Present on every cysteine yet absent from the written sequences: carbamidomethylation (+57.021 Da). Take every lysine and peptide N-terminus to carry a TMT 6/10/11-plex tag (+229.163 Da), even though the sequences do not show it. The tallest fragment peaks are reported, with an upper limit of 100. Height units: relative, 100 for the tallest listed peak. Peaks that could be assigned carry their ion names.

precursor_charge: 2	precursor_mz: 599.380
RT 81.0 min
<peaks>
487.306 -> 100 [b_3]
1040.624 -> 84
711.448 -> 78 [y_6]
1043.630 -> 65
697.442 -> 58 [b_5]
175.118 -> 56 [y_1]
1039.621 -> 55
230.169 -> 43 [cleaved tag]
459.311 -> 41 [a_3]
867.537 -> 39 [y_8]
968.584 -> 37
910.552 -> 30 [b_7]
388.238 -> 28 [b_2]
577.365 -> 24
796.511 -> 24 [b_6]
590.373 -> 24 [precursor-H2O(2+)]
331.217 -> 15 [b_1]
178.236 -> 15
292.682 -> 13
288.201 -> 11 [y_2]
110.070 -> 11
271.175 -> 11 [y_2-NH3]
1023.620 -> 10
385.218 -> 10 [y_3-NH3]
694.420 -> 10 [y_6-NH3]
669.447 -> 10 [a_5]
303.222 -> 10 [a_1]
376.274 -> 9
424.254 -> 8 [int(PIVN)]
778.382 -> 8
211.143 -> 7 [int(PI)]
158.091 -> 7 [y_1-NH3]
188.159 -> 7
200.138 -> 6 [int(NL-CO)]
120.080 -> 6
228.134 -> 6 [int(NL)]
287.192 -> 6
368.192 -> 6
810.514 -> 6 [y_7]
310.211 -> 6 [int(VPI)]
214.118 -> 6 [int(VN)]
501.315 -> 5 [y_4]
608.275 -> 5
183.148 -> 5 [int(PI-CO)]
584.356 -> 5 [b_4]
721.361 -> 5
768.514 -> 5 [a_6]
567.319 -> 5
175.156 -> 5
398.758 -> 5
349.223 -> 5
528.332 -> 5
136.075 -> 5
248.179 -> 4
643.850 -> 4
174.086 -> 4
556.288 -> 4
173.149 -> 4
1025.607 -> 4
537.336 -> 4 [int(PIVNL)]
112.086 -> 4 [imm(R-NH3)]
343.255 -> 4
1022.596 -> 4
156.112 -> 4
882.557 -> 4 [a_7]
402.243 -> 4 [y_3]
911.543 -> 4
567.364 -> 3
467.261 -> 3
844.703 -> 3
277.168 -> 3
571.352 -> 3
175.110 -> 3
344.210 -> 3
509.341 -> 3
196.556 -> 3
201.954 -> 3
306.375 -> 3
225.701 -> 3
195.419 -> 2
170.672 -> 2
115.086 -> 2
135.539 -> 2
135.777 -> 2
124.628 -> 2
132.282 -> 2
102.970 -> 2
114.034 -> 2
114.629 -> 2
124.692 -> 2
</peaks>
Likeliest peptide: TGVPIVNLR, probability 99%
Intensity explained: 58% | Backbone bonds with an ion: 8 of 8 | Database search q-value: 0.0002 | Stretches of unproven order: none

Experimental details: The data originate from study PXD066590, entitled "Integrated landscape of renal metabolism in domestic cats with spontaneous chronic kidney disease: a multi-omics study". Species: Felis catus. Sample details: material: kidney cortex. Digestion of the proteins employed trypsin. Measured on Orbitrap Fusion Lumos.